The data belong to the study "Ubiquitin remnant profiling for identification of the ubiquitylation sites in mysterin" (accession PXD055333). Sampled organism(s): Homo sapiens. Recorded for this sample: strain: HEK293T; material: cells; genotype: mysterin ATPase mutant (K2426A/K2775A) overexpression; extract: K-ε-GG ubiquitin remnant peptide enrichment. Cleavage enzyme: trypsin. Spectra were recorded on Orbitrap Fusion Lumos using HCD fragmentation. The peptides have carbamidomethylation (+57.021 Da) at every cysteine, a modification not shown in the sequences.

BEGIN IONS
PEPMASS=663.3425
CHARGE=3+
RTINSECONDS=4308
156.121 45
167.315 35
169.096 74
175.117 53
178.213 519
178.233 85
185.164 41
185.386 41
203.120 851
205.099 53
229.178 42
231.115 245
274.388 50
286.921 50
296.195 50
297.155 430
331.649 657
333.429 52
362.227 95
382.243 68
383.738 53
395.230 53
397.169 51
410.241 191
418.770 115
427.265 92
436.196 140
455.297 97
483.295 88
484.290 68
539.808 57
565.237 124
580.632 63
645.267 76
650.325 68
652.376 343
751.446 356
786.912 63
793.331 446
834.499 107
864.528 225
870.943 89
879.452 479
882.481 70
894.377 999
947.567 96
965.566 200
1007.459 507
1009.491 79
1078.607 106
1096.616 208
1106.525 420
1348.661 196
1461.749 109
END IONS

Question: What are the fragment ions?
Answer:
mz,ion
175.117,y1 +R
436.196,y3 +TC
565.237,y4 +E
331.649,y5²⁺ +P
793.331,y6 +M
397.169,y6²⁺
894.377,y7 +T
1007.459,y8 +L
1106.525,y9 +V
1348.661,y10 +K(gg)
1461.749,y11 +L
879.452,y14²⁺ +PAQ
231.115,b2 +VM
882.481,b7
645.267,y5-NH3
870.943,y14-NH3²⁺
203.120,a2
169.096,int. PA
297.155,int. PAQ
410.241,int. PAQL
455.297,int. LK(gg)V
652.376,int. PAQLK(gg)
751.446,int. PAQLK(gg)V

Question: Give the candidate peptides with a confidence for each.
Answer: VMPAQLK(gg)VLTMPETCR - 99%

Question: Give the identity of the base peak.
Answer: mz=894.377; ion=y7; description=the last 7 residues (TMPETCR), charge 1+

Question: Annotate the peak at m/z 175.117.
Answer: mz=175.117; ion=y1; description=the last residue (R), charge 1+